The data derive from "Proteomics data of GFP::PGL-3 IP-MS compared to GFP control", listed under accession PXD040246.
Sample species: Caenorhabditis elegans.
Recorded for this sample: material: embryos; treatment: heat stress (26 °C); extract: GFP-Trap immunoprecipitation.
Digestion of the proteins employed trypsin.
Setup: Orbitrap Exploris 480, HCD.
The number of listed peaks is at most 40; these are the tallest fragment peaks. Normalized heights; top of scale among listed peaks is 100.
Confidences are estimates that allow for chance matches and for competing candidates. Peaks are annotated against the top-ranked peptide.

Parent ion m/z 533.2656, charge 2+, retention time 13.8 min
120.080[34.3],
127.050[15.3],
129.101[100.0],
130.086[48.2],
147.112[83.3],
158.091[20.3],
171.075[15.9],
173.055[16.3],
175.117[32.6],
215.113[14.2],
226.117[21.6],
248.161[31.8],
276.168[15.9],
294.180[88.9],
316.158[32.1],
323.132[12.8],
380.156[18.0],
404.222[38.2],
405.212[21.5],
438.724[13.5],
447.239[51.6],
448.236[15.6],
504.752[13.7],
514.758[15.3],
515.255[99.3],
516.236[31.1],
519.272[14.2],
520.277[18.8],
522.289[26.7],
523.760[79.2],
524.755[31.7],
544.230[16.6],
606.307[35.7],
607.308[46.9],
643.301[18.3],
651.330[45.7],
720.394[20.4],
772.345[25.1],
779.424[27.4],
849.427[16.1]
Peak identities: 147.112 -> y1 +K, 294.180 -> y2 +F, 522.289 -> y4 +VE, 651.330 -> y5 +E, 779.424 -> y6 +K, 447.239 -> y7++ +N, 504.752 -> y8++ +D, 173.055 -> b2 +GD, 544.230 -> b5 +NKE, 643.301 -> b6 +V, 772.345 -> b7 +E, 129.101 -> y1-H2O, 130.086 -> y1-NH3, 276.168 -> y2-H2O, 405.212 -> y3-H2O, 438.724 -> y7-NH3++, 516.236 -> a5, 524.755 -> p-NH3++, 120.080 -> Imm-F
First choice: GDNKEVEFK (prob. 0.99)
Mods: none; Formula: C46H72N12O17; Calculated mass: 1064.5138 Da; Precursor mass error: +2.6 ppm; Share of listed intensity explained: 54%; Bond coverage: 8 of 8; Protein: Probable voltage-dependent anion-selective channel (vdac-1, Q21752); Species: Caenorhabditis elegans; Cleavage: one end was not made by the enzyme; Stretches of unproven order: none